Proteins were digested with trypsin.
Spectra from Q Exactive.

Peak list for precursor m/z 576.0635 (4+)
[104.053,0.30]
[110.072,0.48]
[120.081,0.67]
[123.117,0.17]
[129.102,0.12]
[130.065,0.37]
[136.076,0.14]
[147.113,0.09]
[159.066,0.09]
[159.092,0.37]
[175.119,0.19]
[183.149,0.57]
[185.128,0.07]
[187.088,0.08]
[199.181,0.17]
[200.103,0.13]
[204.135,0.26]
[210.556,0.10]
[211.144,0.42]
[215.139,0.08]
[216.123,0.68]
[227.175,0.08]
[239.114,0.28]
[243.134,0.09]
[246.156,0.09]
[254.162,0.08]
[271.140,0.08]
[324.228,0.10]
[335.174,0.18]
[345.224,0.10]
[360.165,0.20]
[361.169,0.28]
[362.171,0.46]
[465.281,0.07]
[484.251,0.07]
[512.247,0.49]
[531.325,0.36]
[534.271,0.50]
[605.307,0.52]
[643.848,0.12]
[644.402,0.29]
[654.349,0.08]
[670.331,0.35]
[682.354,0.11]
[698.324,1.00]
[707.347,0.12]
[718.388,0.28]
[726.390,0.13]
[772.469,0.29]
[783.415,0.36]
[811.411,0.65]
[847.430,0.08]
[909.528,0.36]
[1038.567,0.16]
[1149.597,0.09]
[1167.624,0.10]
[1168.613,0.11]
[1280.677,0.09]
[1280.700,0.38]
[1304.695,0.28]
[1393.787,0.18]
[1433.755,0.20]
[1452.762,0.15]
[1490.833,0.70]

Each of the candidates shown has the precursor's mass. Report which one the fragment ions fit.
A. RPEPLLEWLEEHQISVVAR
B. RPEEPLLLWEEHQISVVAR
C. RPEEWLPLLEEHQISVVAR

C; RPEEWLPLLEEHQISVVAR. Match counts for b and y ions: 11 for A, 11 for B and 14 for C.

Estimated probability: 99%
Peak annotations: 698.324 b5, 1490.833 y13, 811.411 b6, 512.247 b4, 110.072 Imm-H, 1280.700 y11, 159.092 Imm-W, 909.528 y8, 531.325 y5, 783.415 a6, 670.331 a5, 772.469 y7, 175.119 y1, 1393.787 y12, 1038.567 y9, 324.228 internal LPL, 345.224 y3, 1149.597 y10-H2O, 246.156 y2, 254.162 b2, 484.251 a4